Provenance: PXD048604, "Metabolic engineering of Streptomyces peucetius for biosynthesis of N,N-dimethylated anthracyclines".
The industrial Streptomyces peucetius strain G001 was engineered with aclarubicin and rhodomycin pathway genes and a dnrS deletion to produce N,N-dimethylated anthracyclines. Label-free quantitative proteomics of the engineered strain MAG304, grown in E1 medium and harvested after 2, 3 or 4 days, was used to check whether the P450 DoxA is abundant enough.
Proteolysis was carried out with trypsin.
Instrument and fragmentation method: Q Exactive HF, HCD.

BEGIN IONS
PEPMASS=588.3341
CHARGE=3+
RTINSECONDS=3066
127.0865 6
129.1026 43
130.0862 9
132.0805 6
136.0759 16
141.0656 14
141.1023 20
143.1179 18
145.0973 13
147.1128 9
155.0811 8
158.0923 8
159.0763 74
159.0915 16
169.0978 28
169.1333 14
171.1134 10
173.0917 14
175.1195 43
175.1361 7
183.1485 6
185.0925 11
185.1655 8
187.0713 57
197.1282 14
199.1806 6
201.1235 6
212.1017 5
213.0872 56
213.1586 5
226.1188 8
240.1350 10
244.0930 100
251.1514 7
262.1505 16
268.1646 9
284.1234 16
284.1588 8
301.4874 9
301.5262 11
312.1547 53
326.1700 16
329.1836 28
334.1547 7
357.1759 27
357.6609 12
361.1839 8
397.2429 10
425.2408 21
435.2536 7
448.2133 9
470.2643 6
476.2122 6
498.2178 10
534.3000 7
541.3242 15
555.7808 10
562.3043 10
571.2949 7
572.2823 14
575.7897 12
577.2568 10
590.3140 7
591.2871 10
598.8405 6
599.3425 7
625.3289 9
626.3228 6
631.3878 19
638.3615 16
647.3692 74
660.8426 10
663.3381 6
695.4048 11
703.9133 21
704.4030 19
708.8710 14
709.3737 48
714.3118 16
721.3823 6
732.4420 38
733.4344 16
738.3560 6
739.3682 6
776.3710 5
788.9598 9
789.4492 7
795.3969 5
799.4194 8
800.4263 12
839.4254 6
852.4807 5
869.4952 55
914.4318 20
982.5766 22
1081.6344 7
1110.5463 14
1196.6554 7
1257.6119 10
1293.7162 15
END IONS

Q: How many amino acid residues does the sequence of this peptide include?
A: The peptide is 16 residues long.

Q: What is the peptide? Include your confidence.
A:
1. DAGLLPDVLHTSLQKR, 0.99

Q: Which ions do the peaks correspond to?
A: y1 at 175.12; y5 at 631.39; y6 at 732.44; y7 at 869.50; y7^2 at 435.25; y8 at 982.58; y9 at 1081.63; y9^2 at 541.32; y10 at 1196.66; y10^2 at 598.84; y11 at 1293.72; y11^2 at 647.37; y12^2 at 703.91; y14^2 at 788.96; b2 at 187.07; b3 at 244.09; b4 at 357.18; b5 at 470.26; y1-NH3 at 158.09; y7-NH3 at 852.48; y11-H2O^2 at 638.36; y12-NH3^2 at 695.40; a2 at 159.08; a4 at 329.18; internal PDV at 312.15; internal LPD at 326.17; internal LPDV at 425.24; y10^2+i at 599.34

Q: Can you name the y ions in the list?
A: y1, y5, y6, y7, y8, y9, y10, y11, y12 and y14.

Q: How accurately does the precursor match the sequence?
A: Calc. m/z 588.3319, error +3.8 ppm.

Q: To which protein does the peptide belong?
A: 2,3-bisphosphoglycerate-dependent phosphoglycerate mutase (gpmA, A0ABY6I7I8), residues 49 to 64.

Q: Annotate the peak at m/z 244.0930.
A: The peak at m/z 244.0930 is the ion b3, which here means the first 3 residues (DAG), charge 1+.